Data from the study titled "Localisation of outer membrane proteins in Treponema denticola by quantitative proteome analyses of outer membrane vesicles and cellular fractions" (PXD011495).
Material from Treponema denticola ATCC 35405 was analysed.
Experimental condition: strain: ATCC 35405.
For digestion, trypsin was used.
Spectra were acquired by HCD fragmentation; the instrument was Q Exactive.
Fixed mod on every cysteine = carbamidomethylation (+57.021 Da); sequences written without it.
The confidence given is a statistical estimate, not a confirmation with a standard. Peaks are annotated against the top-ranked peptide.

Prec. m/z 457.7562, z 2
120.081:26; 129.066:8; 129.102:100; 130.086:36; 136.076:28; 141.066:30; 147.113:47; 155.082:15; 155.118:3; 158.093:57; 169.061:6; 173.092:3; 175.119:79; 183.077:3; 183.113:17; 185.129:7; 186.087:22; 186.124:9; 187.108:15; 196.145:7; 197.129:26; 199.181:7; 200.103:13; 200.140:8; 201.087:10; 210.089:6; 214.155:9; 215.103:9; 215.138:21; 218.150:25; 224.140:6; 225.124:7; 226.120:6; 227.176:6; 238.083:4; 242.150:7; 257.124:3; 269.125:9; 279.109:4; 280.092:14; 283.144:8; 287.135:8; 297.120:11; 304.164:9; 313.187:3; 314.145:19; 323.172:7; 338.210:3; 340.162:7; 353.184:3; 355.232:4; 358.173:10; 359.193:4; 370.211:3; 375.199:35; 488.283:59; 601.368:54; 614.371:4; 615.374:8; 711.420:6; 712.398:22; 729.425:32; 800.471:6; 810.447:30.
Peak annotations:
y1	175.119
y2	304.164
y3	375.199
y4	488.283
y5	601.368
y6	729.425
y7	800.471
b2	186.087
b3	314.145
y2-NH3	287.135
y3-NH3	358.173
y6-H2O	711.420
y6-NH3	712.398
b2-NH3	169.061
b3-NH3	297.120
a2	158.093
int. AE-CO	173.092
int. AE-H2O	183.077
int. LA	185.129
int. LL-CO	199.181
int. AQ	200.103
int. AE	201.087
int. QL-CO	214.155
int. LL	227.176
int. QL	242.150
int. AQL	313.187
int. QLL	355.232
Peptide matches: {"NAQLLAER": "99%"}
Theoretical neutral mass: 913.4981 Da; Mass error: -0.3 ppm; Explained intensity: 47%; Backbone bonds with an ion: 7 of 7; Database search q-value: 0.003; From protein: Cytoplasmic filament protein A (cfpA, Q73PF7); Termini: one end was not made by the enzyme; Stretches of unproven order: none